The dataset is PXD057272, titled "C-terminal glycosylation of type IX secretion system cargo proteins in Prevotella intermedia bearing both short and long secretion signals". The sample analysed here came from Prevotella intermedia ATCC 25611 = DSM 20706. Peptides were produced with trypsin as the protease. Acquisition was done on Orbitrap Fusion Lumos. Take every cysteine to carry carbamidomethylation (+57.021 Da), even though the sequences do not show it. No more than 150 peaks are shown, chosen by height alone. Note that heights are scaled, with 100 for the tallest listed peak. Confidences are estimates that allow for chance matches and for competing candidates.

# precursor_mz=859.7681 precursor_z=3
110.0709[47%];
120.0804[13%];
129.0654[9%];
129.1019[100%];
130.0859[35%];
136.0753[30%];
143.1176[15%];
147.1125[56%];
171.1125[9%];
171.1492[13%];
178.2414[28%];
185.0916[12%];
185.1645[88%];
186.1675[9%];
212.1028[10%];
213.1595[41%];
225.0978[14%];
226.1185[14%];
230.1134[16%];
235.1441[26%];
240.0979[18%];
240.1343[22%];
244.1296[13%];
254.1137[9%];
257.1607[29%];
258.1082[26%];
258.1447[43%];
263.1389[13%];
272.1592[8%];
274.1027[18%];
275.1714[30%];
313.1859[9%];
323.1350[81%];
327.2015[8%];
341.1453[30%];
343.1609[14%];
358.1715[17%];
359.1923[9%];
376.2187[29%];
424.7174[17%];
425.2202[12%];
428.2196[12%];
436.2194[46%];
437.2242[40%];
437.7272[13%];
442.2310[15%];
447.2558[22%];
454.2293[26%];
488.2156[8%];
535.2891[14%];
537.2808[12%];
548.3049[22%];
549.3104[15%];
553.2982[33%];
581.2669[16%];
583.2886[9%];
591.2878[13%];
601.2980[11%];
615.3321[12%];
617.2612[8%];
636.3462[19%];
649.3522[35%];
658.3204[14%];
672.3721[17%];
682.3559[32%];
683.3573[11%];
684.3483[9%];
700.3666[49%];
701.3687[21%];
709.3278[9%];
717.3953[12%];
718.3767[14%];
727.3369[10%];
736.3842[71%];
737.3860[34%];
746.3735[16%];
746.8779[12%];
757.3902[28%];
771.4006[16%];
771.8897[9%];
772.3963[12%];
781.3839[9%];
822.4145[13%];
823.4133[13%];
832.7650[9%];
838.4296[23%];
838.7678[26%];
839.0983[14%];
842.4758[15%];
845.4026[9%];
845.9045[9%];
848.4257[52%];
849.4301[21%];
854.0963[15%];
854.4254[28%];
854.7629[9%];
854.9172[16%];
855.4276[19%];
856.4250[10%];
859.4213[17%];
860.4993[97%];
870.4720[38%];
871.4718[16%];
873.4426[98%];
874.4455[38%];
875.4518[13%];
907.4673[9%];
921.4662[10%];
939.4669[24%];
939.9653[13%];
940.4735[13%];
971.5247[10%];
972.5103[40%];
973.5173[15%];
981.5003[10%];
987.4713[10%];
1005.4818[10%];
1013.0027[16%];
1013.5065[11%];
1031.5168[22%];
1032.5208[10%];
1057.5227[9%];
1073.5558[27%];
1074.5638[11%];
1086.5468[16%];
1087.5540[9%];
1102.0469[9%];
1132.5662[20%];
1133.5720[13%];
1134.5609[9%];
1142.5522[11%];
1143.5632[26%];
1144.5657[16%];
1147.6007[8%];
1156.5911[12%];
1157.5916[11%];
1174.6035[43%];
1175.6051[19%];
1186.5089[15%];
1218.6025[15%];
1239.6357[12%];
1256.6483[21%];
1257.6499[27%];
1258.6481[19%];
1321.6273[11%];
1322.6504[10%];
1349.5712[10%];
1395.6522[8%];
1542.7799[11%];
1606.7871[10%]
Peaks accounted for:
m/z 147.1125: y1
m/z 275.1714: y2
m/z 376.2187: y3
m/z 447.2558: y4
m/z 548.3049: y5
m/z 649.3522: y6
m/z 736.3842: y7
m/z 873.4426: y8
m/z 972.5103: y9
m/z 1073.5558: y10
m/z 537.2808: y10^2+
m/z 1174.6035: y11
m/z 746.3735: y14^2+
m/z 1606.7871: y15
m/z 939.4669: y18^2+
m/z 1013.0027: y19^2+
m/z 1134.5609: y21^2+
m/z 213.1595: b2
m/z 553.2982: b5
m/z 700.3666: b6
m/z 757.3902: b7
m/z 870.4720: b8
m/z 971.5247: b9
m/z 1086.5468: b10
m/z 1143.5632: b11
m/z 1256.6483: b12
m/z 921.4662: b17^2+
m/z 129.1019: y1-H2O
m/z 130.0859: y1-NH3
m/z 257.1607: y2-H2O
m/z 258.1447: y2-NH3
m/z 359.1923: y3-NH3
m/z 718.3767: y7-H2O
m/z 428.2196: y8-H2O^2+
m/z 1156.5911: y11-H2O
m/z 1257.6499: y12-CH4SO
m/z 1542.7799: y15-CH4SO
m/z 845.4026: y16-H2O^2+
m/z 907.4673: y18-CH4SO^2+
m/z 535.2891: b5-H2O
m/z 682.3559: b6-H2O
m/z 185.1645: a2
m/z 672.3721: a6
m/z 842.4758: a8
m/z 838.4296: parent-CH4SO^3+
m/z 854.0963: parent-NH3^3+
m/z 143.1176: internal-GI-CO
m/z 171.1125: internal-GI
m/z 212.1028: internal-TQ-H2O
m/z 225.0978: internal-HS
m/z 230.1134: internal-TQ
m/z 244.1296: internal-DK
m/z 272.1592: internal-GIT
m/z 274.1027: internal-TDG
m/z 341.1453: internal-N(-17.03)DK
m/z 454.2293: internal-LN(-17.03)DK
m/z 488.2156: internal-N(-17.03)DKF
m/z 110.0709: imm(H)
m/z 120.0804: imm(F)
m/z 186.1675: a2 iso1
m/z 549.3104: y5 iso1
m/z 683.3573: b6-H2O iso1
m/z 701.3687: b6 iso1
m/z 737.3860: y7 iso1
m/z 746.8779: y14^2+ iso1
m/z 838.7678: parent-CH4SO^3+ iso1
m/z 839.0983: parent-CH4SO^3+ iso2
m/z 845.9045: y16-H2O^2+ iso1
m/z 854.4254: parent-NH3^3+ iso1
m/z 854.7629: parent-NH3^3+ iso2
m/z 871.4718: b8 iso1
m/z 874.4455: y8 iso1
m/z 875.4518: y8 iso2
m/z 939.9653: y18^2+ iso1
m/z 940.4735: y18^2+ iso2
m/z 973.5173: y9 iso1
m/z 1013.5065: y19^2+ iso1
m/z 1074.5638: y10 iso1
m/z 1087.5540: b10 iso1
m/z 1144.5657: b11 iso1
m/z 1157.5916: y11-H2O iso1
m/z 1175.6051: y11 iso1
m/z 1258.6481: y12-CH4SO iso1
Potential peptides:
1) VLN(-17.03)DKFGITDGLM(+15.99)TTVHSTTATQK (0.75)
Measured neutral mass: 2576.282 Da